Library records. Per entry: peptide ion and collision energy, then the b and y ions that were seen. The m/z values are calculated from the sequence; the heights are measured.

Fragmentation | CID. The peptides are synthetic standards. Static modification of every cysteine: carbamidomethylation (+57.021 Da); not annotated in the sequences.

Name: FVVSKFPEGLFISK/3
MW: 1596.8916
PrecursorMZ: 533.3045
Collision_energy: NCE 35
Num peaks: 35
174.12 1 y3 2+
234.14 2 y2
247.14 100 b2
281.17 1 b5 2+
304.19 1 y5 2+
346.21 10 b3
347.23 3 y3
354.71 1 b6 2+
397.23 1 y7 2+
403.23 2 b7 2+
433.24 3 b4
445.75 15 y8 2+
467.76 5 b8 2+
494.30 5 y4
496.27 1 b9 2+
519.29 5 y9 2+
552.81 1 b10 2+
561.34 2 b5
583.33 21 y10 2+
607.38 1 y5
626.85 69 y11 2+
664.40 9 y6
682.88 1 b12 2+
708.41 4 b6
725.92 26 y13 2+
726.40 26 b13 2+
793.45 2 y7
805.46 1 b7
890.50 14 y8
934.50 1 b8
991.52 1 b9
1037.57 7 y9
1104.61 1 b10
1165.66 1 y10
1251.68 1 b11

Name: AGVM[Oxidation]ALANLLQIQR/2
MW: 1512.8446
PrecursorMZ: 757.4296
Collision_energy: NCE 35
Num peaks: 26
228.13 1 b3
303.18 23 y2
375.17 6 b4
416.26 51 y3
446.21 7 b5
478.29 1 y8 2+
544.32 100 y4
559.29 27 b6
570.35 1 y10 2+
630.33 24 b7
643.87 11 y11 2+
657.40 50 y5
693.40 4 y12 2+
744.37 5 b8
770.49 17 y6
857.45 22 b9
884.53 51 y7
955.57 70 y8
970.54 47 b10
1068.65 20 y9
1098.60 34 b11
1139.69 15 y10
1211.68 27 b12
1286.72 1 y11
1339.74 17 b13
1385.79 1 y12

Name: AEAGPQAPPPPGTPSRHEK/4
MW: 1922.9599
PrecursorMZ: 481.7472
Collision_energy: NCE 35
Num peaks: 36
147.11 1 y1
190.44 1 y4 3+
201.09 5 b2
219.45 1 y5 3+
272.12 1 b3
276.16 1 y2
304.49 1 y8 3+
329.15 1 b4
369.20 1 y10 3+
377.20 1 y6 2+
413.21 1 y3
426.20 1 b5
433.90 100 y12 3+
457.58 3 y13 3+
500.26 1 y14 3+
504.76 2 y9 2+
532.61 2 y15 3+
550.28 1 b17 3+
551.62 2 y16 3+
553.29 3 y10 2+
554.26 17 b6
569.32 1 y4
575.30 22 y17 3+
593.29 1 b18 3+
601.82 19 y11 2+
618.31 1 y18 3+
625.29 23 b7
650.34 74 y12 2+
656.35 1 y5
685.86 8 y13 2+
722.35 1 b8
749.89 1 y14 2+
756.38 1 b16 2+
798.42 1 y15 2+
819.40 1 b9
1008.52 1 y9

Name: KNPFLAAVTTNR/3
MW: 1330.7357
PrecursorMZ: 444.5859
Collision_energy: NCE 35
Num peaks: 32
145.08 1 y2 2+
175.12 16 y1
243.15 3 b2
244.14 4 b4 2+
246.13 8 y4 2+
289.16 11 y2
295.67 18 y5 2+
300.68 2 b5 2+
331.19 10 y6 2+
336.20 16 b6 2+
340.20 2 b3
371.72 34 b7 2+
390.21 40 y3
421.25 100 b8 2+
471.77 44 b9 2+
487.27 12 b4
491.26 70 y4
496.78 3 y9 2+
522.30 16 b10 2+
545.31 14 y10 2+
579.32 6 b11 2+
590.33 21 y5
600.35 15 b5
602.33 15 y11 2+
661.36 7 y6
671.39 15 b6
732.40 2 y7
742.42 32 b7
841.49 5 b8
845.48 1 y8
992.55 1 y9
1043.59 1 b10